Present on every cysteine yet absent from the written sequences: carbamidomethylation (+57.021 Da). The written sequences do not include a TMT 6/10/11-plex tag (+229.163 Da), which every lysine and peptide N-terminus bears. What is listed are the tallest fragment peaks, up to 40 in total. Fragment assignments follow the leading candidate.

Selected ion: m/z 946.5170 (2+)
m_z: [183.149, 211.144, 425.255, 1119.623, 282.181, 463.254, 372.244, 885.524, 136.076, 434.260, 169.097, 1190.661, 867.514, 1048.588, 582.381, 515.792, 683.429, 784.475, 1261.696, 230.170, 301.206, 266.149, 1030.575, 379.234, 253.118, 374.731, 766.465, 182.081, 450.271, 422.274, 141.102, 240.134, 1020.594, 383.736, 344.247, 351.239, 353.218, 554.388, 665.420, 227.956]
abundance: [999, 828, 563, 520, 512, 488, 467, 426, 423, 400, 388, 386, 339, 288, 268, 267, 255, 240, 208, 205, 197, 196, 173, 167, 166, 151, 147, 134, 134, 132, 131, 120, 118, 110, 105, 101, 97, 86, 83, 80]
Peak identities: immonium Y = 136.076; int. AP-CO = 141.102; int. AP = 169.097; y1 = 182.081; int. PL-CO = 183.149; int. PL = 211.144; tag ion = 230.170; int. AAP = 240.134; y2 = 253.118; int. PAP = 266.149; int. APL = 282.181; b1 = 301.206; a2 = 344.247; int. APLA = 353.218; b2 = 372.244; int. PAPL = 379.234; int. PAPLA = 450.271; y4 = 463.254; a4 = 554.388; b4 = 582.381; b5-H2O = 665.420; b5 = 683.429; b6-H2O = 766.465; b6 = 784.475; b7-H2O = 867.514; b7 = 885.524; a8 = 1020.594; b8-H2O = 1030.575; b8 = 1048.588; b9 = 1119.623; b10 = 1190.661; b11 = 1261.696
Rank 1: AAPLTTTYAAAPAPLAY [90%]
Modifications: only the fixed ones | Calculated monoisotopic mass: 1891.0294 Da | Mass error: -5.3 ppm | Bonds covered: 13 of 16 | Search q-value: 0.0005 | Source protein: RE04513p (Ccp84Ag, Q8MRD2) | Protein positions: 148-164 | Measured neutral mass: 1891.019 Da | Cleavage: one end was not made by the enzyme

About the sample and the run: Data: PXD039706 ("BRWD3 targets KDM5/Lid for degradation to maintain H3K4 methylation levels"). The sample material stems from Drosophila melanogaster. The study asks how the Cul4-DDB1 substrate receptor BRWD3 controls H3K4 methylation in Drosophila. Anti-HA immunoprecipitates from embryos expressing BRWD3-HA and from Oregon-R control embryos (three biological replicates each) were TMT-labelled, pooled and analysed together to find BRWD3 interactors. Digestion protease: trypsin. Tandem mass spectra were obtained on Orbitrap Fusion by means of HCD fragmentation.